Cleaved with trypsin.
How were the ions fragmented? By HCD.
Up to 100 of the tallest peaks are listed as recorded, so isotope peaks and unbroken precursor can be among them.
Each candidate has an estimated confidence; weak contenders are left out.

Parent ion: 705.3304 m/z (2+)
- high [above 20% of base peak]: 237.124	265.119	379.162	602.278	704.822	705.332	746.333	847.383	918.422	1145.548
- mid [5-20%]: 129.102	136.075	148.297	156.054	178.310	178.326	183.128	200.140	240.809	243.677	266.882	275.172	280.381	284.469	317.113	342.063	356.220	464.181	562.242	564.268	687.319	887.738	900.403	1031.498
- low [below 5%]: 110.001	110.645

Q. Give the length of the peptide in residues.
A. 13 amino acid residues.

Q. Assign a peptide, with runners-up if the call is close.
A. TYNIATGSPDDQK (secure)

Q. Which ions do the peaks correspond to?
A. y1-H2O at 129.10, immonium Y at 136.08, a2 at 237.12, b2 at 265.12, y2 at 275.17, b3 at 379.16, y11-H2O++ at 564.27, y5 at 602.28, precursor++ at 705.33, y7 at 746.33, y8 at 847.38, y9-H2O at 900.40, y9 at 918.42, y10 at 1031.50, y11 at 1145.55

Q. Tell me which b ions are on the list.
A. b2 and b3.

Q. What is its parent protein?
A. DNA helicase (Rt10032_c04g2072, A0A511KDJ3, Rhodotorula toruloides), residues 854 to 866 (shared; other genes: 3).

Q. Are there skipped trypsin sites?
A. There are none.

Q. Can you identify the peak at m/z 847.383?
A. The peak at m/z 847.383 is assigned to y8, which represents the last 8 residues (TGSPDDQK), charge 1+.